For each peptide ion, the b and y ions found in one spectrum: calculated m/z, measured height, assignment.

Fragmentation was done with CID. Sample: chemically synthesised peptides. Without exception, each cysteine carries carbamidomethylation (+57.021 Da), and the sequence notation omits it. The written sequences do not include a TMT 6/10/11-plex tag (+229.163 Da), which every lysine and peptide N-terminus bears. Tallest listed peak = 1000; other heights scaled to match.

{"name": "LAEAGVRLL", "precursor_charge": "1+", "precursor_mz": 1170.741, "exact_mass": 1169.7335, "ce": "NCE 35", "mz_values": [343.2543, 401.2871, 414.2914, 500.3555, 543.3340, 557.3770, 614.3711, 628.4141, 671.3926, 757.4567, 770.4610, 828.4938, 926.5621, 1039.6461], "intensity_values": [40, 20, 110, 20, 320, 50, 240, 1000, 370, 50, 450, 80, 900, 340], "annotation": ["b1", "y3", "b2", "y4", "b3", "y5", "b4", "y6", "b5", "y7", "b6", "y8", "b7", "b8"]}

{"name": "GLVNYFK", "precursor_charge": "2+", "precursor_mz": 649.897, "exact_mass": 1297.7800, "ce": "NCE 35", "mz_values": [287.1917, 376.2757, 400.2757, 499.3441, 506.8051, 523.3442, 613.3871, 686.4075, 776.4504, 800.4504, 899.5188, 923.5188, 1012.6029], "intensity_values": [570, 1000, 1000, 870, 30, 750, 660, 370, 370, 730, 420, 170, 80], "annotation": ["b1", "y1", "b2", "b3", "y6 2+", "y2", "b4", "y3", "b5", "y4", "y5", "b6", "y6"]}

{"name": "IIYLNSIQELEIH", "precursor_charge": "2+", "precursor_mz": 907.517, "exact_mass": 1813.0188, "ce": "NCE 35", "mz_values": [269.1608, 343.2543, 398.2034, 441.2400, 456.3383, 511.2875, 598.3195, 619.4017, 640.3301, 679.8512, 732.4857, 736.3932, 768.3887, 846.5287, 881.4727, 933.5607, 968.5048, 1046.6448, 1082.5476, 1174.7034, 1195.6317, 1303.7460, 1358.6951, 1416.8300, 1471.7792, 1545.8726, 1658.9567], "intensity_values": [241, 345, 172, 69, 517, 207, 34, 483, 207, 103, 552, 103, 241, 621, 1000, 483, 103, 759, 207, 621, 103, 414, 138, 241, 138, 345, 379], "annotation": ["y2", "b1", "y3", "y7 2+", "b2", "y4", "y10 2+", "b3", "y5", "y11 2+", "b4", "y12 2+", "y6", "b5", "y7", "b6", "y8", "b7", "y9", "b8", "y10", "b9", "y11", "b10", "y12", "b11", "b12"]}

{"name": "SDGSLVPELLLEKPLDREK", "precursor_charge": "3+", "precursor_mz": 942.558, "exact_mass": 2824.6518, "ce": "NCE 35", "mz_values": [317.2022, 331.2133, 376.2757, 432.2292, 489.2506, 493.7953, 505.3183, 576.2827, 661.4194, 672.4242, 689.3668, 736.9455, 776.4464, 788.4351, 793.4875, 850.0295, 885.4879, 889.5305, 906.5716, 920.5452, 969.0716, 986.5832, 1014.5305, 1019.6193, 1025.6136, 1069.1534, 1083.1271, 1125.6956, 1127.6146, 1161.1776, 1169.2115, 1197.7223, 1225.6990, 1240.6986, 1255.2357, 1343.8411, 1353.7827, 1472.8837, 1482.8253, 1585.9678, 1699.0519, 1840.0831], "intensity_values": [30, 80, 110, 240, 40, 30, 60, 110, 770, 590, 340, 70, 60, 670, 100, 60, 80, 190, 310, 790, 30, 370, 160, 580, 40, 140, 570, 110, 90, 50, 40, 1000, 200, 60, 80, 90, 50, 50, 190, 50, 20, 20], "annotation": ["b1", "y3 2+", "y1", "b2", "b3", "y6 2+", "y2", "b4", "y3", "y7 2+", "b5", "y8 2+", "y4", "b6", "y9 2+", "y10 2+", "b7", "y5", "y11 2+", "b13 2+", "b14 2+", "y6", "b8", "y13 2+", "b15 2+", "y14 2+", "b16 2+", "y15 2+", "b9", "b17 2+", "y16 2+", "y17 2+", "b18 2+", "b10", "y18 2+", "y7", "b11", "y8", "b12", "y9", "y10", "b13"]}

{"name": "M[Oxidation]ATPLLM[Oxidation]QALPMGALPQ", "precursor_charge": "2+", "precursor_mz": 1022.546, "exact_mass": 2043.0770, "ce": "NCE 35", "mz_values": [357.2133, 377.2056, 428.2504, 448.2427, 485.2718, 549.2904, 616.3123, 646.3431, 713.3651, 759.4272, 826.4492, 872.5113, 897.4863, 1147.6052, 1172.5802, 1218.6423, 1285.6643, 1331.7264, 1398.7484, 1495.8011, 1559.8197, 1596.8488, 1687.8783, 1800.9623], "intensity_values": [100, 10, 10, 20, 20, 50, 10, 30, 610, 50, 100, 60, 30, 30, 40, 70, 20, 1000, 20, 50, 40, 10, 80, 420], "annotation": ["y3", "b1", "y4", "b2", "y5", "b3", "y6", "b4", "y7", "b5", "y8", "b6", "y9", "b8", "y11", "b9", "y12", "b10", "y13", "y14", "b12", "y15", "b14", "b15"]}

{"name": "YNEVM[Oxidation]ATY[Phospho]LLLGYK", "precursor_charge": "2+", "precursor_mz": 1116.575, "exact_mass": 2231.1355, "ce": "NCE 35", "mz_values": [376.2757, 393.2336, 507.2765, 539.3391, 589.8248, 596.3605, 636.3190, 640.3487, 675.8672, 709.4446, 735.3875, 749.3849, 798.9191, 822.5287, 863.4404, 882.4229, 920.4619, 935.6127, 953.4600, 1054.5077, 1178.6423, 1279.6901, 1297.5374, 1350.7272, 1410.6213, 1497.7626, 1523.7054, 1596.8309, 1636.7896, 1693.8110, 1725.8735, 1839.9165, 1856.8743], "intensity_values": [520, 120, 220, 240, 30, 1000, 570, 50, 20, 530, 730, 20, 20, 370, 70, 330, 20, 320, 230, 400, 190, 380, 100, 400, 150, 300, 200, 180, 280, 80, 30, 150, 170], "annotation": ["y1", "b1", "b2", "y2", "y7 2+", "y3", "b3", "y8 2+", "y9 2+", "y4", "b4", "y10 2+", "y11 2+", "y5", "y12 2+", "b5", "y13 2+", "y6", "b6", "b7", "y7", "y8", "b8", "y9", "b9", "y10", "b10", "y11", "b11", "b12", "y12", "y13", "b13"]}